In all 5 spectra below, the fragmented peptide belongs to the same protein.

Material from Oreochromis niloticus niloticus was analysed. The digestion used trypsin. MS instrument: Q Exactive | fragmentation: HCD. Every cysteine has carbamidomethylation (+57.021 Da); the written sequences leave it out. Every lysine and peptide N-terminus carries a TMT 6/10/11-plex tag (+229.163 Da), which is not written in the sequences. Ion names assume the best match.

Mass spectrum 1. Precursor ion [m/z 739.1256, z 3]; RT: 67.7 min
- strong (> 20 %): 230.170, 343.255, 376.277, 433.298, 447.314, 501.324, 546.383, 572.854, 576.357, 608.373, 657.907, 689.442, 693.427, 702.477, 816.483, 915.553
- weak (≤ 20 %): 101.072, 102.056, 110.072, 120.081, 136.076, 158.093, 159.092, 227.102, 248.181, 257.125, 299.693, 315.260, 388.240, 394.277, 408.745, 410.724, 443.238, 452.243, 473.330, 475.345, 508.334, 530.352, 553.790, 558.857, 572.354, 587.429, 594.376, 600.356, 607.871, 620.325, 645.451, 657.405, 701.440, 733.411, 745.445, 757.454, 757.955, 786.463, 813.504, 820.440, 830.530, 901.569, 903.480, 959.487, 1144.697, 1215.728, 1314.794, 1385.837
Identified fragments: 376.277: y1 +K | 433.298: y2 +G | 546.383: y3 +I | 645.451: y4 +V | 702.477: y5 +G | 830.530: y6 +Q | 901.569: y7 +A | 587.429: b1 +K | 394.277: b3 2+ +LS | 508.334: b5 2+ +VE | 1144.697: b6 +E | 572.854: b6 2+ | 1215.728: b7 +A | 608.373: b7 2+ | 657.907: b8 2+ +V | 1385.837: b9 +A | 693.427: b9 2+ | 757.454: b10 2+ +Q | 813.504: y6-NH3 | 257.125: int(AQG) | 101.072: Imm-Q | 102.056: Imm-E | 230.170: tag ion | 757.955: b10 2+ M+1
Assignment: KLSVEEAVAQGVIGK
Estimated confidence: 0.99
Looks chimeric with: ASIPFAVVGSNQQIEAK, 3+, precursor 739.76. Ions: 388.240: b2 | 447.314: y2 | 501.324: b3 | 576.357: y3 | 689.442: y4 | 745.445: b5 | 816.483: b6 | 915.553: b7

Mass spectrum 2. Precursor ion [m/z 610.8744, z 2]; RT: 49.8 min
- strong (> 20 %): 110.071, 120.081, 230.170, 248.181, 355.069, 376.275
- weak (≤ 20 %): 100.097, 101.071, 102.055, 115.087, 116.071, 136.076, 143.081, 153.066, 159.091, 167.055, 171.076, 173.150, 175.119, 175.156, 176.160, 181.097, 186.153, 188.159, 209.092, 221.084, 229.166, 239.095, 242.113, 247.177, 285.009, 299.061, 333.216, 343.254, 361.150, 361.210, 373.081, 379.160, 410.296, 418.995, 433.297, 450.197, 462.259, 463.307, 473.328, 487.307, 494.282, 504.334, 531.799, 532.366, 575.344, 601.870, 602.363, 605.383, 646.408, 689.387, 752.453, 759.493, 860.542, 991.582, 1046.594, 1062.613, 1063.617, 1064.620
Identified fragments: 376.275: y1 +K | 433.297: y2 +G | 532.366: y3 +V | 646.408: y4 +N | 759.493: y5 +L | 860.542: y6 +T | 361.210: b1 +M | 462.259: b2 +T | 575.344: b3 +L | 689.387: b4 +N | 333.216: a1 | 601.870: p-H2O 2+ | 602.363: p-NH3 2+ | 230.170: tag ion
Assignment: MTLNVGK
Estimated confidence: 0.99

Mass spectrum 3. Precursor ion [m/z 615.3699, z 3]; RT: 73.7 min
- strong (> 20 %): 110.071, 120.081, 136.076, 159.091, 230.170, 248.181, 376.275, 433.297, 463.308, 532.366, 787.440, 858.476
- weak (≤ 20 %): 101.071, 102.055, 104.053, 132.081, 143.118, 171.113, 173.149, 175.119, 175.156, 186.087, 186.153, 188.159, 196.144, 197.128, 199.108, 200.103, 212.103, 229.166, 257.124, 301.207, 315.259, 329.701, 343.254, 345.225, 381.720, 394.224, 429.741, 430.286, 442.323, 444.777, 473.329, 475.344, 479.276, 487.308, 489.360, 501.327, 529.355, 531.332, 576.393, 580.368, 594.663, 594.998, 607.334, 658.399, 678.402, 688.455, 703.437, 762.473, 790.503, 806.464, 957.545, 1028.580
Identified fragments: 376.275: y1 +K | 433.297: y2 +G | 532.366: y3 +V | 688.455: y5 +GV | 343.254: b1 +L | 430.286: b2 +S | 529.355: b3 +V | 658.399: b4 +E | 787.440: b5 +E | 858.476: b6 +A | 957.545: b7 +V | 1028.580: b8 +A | 315.259: a1 | 257.124: int(AQG) | 101.071: Imm-Q | 102.055: Imm-E | 230.170: tag ion
Assignment: LSVEEAVAQGVVGK
Estimated confidence: 0.99

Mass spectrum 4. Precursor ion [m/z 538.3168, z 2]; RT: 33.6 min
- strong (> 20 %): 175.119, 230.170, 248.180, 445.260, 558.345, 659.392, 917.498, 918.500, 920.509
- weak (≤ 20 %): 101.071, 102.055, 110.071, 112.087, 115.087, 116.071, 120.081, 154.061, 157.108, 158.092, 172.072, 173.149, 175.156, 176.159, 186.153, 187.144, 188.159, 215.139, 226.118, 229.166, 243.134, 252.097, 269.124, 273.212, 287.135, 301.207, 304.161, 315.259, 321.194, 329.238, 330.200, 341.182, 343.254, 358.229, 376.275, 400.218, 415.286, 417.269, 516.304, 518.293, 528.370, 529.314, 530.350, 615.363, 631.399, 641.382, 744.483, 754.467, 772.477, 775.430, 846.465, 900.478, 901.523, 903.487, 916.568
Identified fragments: 175.119: y1 +R | 304.161: y2 +E | 518.293: y4 +TI | 775.430: y7 +GSI | 301.207: b1 +A | 358.229: b2 +G | 445.260: b3 +S | 558.345: b4 +I | 659.392: b5 +T | 772.477: b6 +I | 901.523: b7 +E | 157.108: y1-H2O | 158.092: y1-NH3 | 287.135: y2-NH3 | 400.218: y3-NH3 | 641.382: b5-H2O | 754.467: b6-H2O | 273.212: a1 | 417.269: a3 | 530.350: a4 | 631.399: a5 | 744.483: a6 | 529.314: p-H2O 2+ | 187.144: int(IT-CO) | 215.139: int(IT) | 243.134: int(IE) | 102.055: Imm-E | 112.087: Imm-R-NH3 | 230.170: tag ion
Assignment: AGSITIER
Estimated confidence: 0.99

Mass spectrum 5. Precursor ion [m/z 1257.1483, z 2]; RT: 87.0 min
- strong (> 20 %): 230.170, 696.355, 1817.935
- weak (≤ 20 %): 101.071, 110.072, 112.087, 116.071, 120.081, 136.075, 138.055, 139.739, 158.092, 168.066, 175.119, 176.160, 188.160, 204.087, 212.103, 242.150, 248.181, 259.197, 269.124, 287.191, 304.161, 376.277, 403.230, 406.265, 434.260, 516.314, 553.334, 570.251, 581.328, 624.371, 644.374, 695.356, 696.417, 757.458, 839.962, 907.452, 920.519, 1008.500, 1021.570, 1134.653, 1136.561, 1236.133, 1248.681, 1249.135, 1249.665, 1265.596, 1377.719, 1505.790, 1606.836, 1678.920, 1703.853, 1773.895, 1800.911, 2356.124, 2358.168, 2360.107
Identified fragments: 175.119: y1 +R | 304.161: y2 +E | 403.230: y3 +V | 516.314: y4 +L | 644.374: y5 +Q | 757.458: y6 +L | 920.519: y7 +Y | 1021.570: y8 +T | 1134.653: y9 +L | 1248.681: y10 +N | 1377.719: y11 +E | 1505.790: y12 +Q | 1606.836: y13 +T | 1817.935: y15 +PN | 287.191: b1 +G | 434.260: b2 +F | 581.328: b3 +F | 696.355: b4 +D | 907.452: b6 +PN | 1008.500: b7 +T | 1136.561: b8 +Q | 1265.596: b9 +E | 158.092: y1-NH3 | 1703.853: y14-NH3 | 1800.911: y15-NH3 | 259.197: a1 | 406.265: a2 | 553.334: a3 | 212.103: int(PN) | 242.150: int(LQ) | 570.251: int(PNTQE) | 101.071: Imm-Q | 112.087: Imm-R-NH3 | 120.081: Imm-F | 136.075: Imm-Y | 230.170: tag ion
Assignment: GFFDPNTQENLTYLQLVER
Estimated confidence: 0.99

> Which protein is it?
Epiplakin 1 (EPPK1, A0A669EMH9).